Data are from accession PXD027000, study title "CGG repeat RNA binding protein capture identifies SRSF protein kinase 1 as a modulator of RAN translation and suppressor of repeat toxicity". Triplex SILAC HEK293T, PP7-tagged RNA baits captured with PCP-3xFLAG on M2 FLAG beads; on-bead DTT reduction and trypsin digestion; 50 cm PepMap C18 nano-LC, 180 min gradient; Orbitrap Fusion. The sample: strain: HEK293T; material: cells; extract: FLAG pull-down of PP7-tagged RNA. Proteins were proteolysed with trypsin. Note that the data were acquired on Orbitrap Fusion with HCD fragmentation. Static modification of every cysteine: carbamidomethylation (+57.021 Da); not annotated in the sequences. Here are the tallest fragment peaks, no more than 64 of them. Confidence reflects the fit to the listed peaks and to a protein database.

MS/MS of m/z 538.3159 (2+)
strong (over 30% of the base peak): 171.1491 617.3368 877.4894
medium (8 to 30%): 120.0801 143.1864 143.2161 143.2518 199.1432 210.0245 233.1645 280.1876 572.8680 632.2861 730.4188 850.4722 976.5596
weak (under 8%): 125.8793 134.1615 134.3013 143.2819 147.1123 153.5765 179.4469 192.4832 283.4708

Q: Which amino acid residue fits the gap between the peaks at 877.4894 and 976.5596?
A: That is a gap of 99.0702, so it matches valine (V) (residue mass 99.0684).

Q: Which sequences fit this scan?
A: {"VVFLNTQVR": "very likely"}

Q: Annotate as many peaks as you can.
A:
F immonium 120.0801
a2 171.1491
b2 199.1432
y5 617.3368
y6 730.4188
y7 877.4894
y8 976.5596